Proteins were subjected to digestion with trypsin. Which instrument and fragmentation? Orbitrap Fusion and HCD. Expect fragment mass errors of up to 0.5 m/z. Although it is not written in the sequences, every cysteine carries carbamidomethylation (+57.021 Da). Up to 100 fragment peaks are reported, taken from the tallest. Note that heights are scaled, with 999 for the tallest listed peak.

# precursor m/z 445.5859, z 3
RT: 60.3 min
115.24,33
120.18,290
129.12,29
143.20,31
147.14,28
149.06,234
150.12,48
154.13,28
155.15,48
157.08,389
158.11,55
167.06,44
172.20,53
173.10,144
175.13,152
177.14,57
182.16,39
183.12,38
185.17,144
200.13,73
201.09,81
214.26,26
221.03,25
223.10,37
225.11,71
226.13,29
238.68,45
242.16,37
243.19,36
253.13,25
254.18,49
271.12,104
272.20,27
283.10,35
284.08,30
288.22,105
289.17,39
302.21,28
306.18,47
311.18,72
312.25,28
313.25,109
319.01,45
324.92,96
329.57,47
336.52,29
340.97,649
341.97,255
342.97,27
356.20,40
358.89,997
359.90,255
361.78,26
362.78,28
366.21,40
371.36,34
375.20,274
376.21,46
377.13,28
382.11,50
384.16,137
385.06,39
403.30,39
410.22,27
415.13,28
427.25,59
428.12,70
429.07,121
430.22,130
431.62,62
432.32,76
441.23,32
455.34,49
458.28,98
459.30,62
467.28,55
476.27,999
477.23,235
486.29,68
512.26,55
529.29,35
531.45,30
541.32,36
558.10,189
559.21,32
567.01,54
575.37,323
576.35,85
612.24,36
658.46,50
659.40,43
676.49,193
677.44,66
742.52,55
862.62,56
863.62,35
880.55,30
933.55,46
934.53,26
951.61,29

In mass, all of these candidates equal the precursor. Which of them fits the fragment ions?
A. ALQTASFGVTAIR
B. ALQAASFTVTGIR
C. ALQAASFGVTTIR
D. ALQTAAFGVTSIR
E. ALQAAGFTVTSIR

E
b and y ions with a match: 9 for A, 13 for B, 12 for C, 9 for D and 16 for E.

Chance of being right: 99%
What each peak is: immonium F 120.18; y1-H2O+ or a2+ 157.08; y1+ 175.13; b2+ 185.17; y2-NH3+ 271.12; y2+ 288.22; b3+ 313.25; b4-H2O+ 366.21; y3+ 375.20; y3+ isotope 376.21; b4+ 384.16; b4+ isotope 385.06; b9++ 430.22; b5+ 455.34; y4-H2O+ 458.28; y4+ 476.27; y4+ isotope 477.23; b6+ 512.26; y5+ 575.37; y5+ isotope 576.35; y6+ 676.49; y6+ isotope 677.44; y8+ 880.55; y9+ 951.61